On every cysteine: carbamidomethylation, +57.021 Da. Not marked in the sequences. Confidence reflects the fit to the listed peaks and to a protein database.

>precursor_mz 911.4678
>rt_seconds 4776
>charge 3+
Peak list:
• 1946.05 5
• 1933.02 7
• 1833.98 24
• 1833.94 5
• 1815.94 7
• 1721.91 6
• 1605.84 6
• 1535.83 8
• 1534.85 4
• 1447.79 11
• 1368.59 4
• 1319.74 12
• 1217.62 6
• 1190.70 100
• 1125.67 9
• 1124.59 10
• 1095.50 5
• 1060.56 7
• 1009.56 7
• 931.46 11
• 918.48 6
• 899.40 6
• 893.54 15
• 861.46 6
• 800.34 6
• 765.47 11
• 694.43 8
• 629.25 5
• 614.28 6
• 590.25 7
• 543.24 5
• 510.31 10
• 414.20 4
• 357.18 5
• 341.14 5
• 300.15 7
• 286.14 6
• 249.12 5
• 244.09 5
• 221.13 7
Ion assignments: 510.31: y4, 694.43: y6 +AL, 765.47: y7 +A, 1190.70: y11, 1319.74: y12 +E, 1447.79: y14 +GA, 1534.85: y15 +S, 1833.98: y18 +IDA, 1933.02: y19 +V, 300.15: b3 +ADL, 357.18: b4 +G, 543.24: b6 +EG, 614.28: b7 +A, 800.34: b9 +DA, 899.40: b10 +V, 244.09: GEG internal, 286.14: DLG internal
Top candidate: ADLGEGADAVIDASGAEPSIQAALHVVR (0.99)
Modified residues: none | Chemical formula: C116H190N34O42 | Calculated monoisotopic mass: 2731.3777 Da | Precursor error: +1.4 ppm | Share of listed intensity explained: 60% | From protein: L-arabinitol 4-dehydrogenase (SMACR_01577, A0A8S9A1I1) | Observed mass: 2731.382 Da | Specificity: one end was not made by the enzyme

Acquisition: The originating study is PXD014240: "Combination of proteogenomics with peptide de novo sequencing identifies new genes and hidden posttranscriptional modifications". Derived from Sordaria macrospora. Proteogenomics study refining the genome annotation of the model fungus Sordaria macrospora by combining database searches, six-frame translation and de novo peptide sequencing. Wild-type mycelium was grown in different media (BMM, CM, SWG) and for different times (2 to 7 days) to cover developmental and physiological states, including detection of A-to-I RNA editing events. Sample details: strain: R19027 (wild type); genotype: wild type; genome: PRJNA391581; material: mycelium; time: 7 days; medium: BMM liquid medium; method: trypsin digestion, pH 8. The peptides come from proteins digested with trypsin.